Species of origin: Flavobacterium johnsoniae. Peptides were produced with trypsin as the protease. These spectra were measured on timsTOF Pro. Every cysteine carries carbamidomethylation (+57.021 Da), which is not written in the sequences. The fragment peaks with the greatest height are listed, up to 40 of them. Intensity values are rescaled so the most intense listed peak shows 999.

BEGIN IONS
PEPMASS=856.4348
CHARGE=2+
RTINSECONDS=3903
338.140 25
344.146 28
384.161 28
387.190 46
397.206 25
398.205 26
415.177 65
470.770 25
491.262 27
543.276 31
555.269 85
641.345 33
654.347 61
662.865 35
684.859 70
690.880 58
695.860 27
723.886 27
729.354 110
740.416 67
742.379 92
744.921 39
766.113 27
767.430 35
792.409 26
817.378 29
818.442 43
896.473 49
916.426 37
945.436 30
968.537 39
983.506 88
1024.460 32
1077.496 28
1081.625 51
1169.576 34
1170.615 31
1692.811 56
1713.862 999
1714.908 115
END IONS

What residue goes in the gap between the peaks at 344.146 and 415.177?
The spacing of 71.031 matches alanine (A), whose residue mass is 71.037.

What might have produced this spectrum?
IDDAKWSEIVSAYSK (0.99)

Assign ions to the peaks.
397.206 y3, 555.269 y5, 654.347 y6, 767.430 y7, 896.473 y8, 983.506 y9, 1169.576 y10, 684.859 y12++, 742.379 y13++, 344.146 b3, 415.177 b4, 543.276 b5, 729.354 b6, 945.436 b8, 387.190 a4

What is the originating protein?
Lipoprotein (SAMN05444388_101765, A0A1M5H9Y4), residues 65 to 79.